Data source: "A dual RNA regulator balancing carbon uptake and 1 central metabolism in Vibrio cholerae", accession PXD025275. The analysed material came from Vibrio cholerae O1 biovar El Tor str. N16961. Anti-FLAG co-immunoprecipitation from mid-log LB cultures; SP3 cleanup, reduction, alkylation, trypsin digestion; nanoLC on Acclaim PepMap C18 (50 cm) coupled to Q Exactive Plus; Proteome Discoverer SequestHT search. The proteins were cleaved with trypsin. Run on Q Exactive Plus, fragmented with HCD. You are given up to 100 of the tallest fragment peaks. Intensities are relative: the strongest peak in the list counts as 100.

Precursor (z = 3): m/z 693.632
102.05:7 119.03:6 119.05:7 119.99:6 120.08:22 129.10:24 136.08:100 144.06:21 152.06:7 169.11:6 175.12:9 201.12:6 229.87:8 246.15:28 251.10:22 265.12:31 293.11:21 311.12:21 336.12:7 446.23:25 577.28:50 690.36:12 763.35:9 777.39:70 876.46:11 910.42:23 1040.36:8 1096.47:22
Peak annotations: 175.12: y1 +R | 246.15: y2 +A | 446.23: y4 +AE | 577.28: y5 +M | 690.36: y6 +L | 777.39: y7 +S | 876.46: y8 +V | 336.12: b3 +DYG | 1040.36: b9 | 251.10: a2 | 201.12: internal SL | 102.05: E immonium | 136.08: Y immonium
Possible peptides:
1. DYGYM[+15.9949]SSGYYVSLMAEAR (0.99)
Matched intensity: 60%; Backbone bonds with an ion: 9 of 17; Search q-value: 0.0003; From protein: Ribosomal protein S6 modification protein-related protein (VC_2333, Q9KPN3); Location: 49-66; Species: Vibrio cholerae; Observed mass: 2077.874 Da